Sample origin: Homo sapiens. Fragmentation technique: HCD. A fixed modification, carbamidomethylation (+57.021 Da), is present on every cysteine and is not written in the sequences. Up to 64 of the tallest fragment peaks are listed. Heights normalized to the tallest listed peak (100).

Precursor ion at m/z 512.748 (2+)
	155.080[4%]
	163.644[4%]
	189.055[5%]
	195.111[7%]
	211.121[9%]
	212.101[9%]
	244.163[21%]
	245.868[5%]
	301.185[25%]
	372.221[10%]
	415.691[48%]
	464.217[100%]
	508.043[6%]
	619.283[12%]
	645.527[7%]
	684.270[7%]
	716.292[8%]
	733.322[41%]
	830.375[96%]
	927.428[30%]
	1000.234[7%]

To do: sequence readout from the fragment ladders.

Precursor m/z 512.748, charge 2+, neutral mass 1023.481 Da.

We read the y series from the C-terminus, starting from water plus a proton (19.018):
y2 244.163: +225.145 = a gap that could be K + P
y3 301.185: +57.022 = G
y4 372.221: +71.036 = A
y6 619.283: +247.062 = a gap that could be C(+57.02) + S
y7 733.322: +114.039 = N
y8 830.375: +97.053 = P
y9 927.428: +97.053 = P
From: last y ion; to: whole peptide (MH+); difference: 97.06 = P

Sequence with mass gaps: PPPN(247.062 Da)AG(225.145 Da).

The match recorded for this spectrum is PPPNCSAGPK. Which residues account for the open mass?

- C(cam)S: calculated 247.063, observed 247.062
- PK: calculated 225.148, observed 225.145
Whole peptide: calculated 1023.481 Da, measured 1023.481.

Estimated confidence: 0.99
Explained peaks: 464.217 [y9++], 830.375 [y8], 415.691 [y8++], 733.322 [y7], 927.428 [y9], 301.185 [y3], 244.163 [y2], 619.283 [y6], 372.221 [y4], 212.101 [internal-PN], 716.292 [y7-NH3], 195.111 [b2], 155.080 [internal-GP]